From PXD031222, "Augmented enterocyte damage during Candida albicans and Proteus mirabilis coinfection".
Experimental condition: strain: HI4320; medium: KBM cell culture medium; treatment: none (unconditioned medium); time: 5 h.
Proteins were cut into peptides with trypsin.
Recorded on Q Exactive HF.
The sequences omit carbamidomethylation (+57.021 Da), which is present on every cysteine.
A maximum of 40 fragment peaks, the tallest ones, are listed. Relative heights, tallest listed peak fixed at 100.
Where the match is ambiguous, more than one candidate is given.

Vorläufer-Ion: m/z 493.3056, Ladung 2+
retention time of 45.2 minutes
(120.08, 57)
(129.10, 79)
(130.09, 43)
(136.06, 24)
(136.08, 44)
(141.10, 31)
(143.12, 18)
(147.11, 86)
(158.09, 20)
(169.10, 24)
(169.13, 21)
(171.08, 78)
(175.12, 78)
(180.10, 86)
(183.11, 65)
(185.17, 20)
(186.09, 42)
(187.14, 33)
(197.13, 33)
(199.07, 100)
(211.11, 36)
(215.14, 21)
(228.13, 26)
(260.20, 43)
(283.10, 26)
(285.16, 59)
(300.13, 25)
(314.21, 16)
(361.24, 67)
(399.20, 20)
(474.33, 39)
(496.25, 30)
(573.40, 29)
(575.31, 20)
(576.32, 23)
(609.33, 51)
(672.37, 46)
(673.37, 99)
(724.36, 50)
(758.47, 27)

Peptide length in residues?
Peptide length = 9 residues.

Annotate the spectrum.
y1 +K = 147.11, y2 +I = 260.20, y3 +T = 361.24, y4 +I = 474.33, y5 +V = 573.40, y7 +GQ = 758.47, b2 +LN = 228.13, b3 +G = 285.16, y1-H2O = 129.10, y1-NH3 = 130.09, b2-NH3 = 211.11, int NGQ = 300.13, int VIT = 314.21, int NGQV = 399.20

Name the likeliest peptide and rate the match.
LNGQVITIK
Chance of being right: 99%

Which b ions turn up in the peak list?
b2 and b3.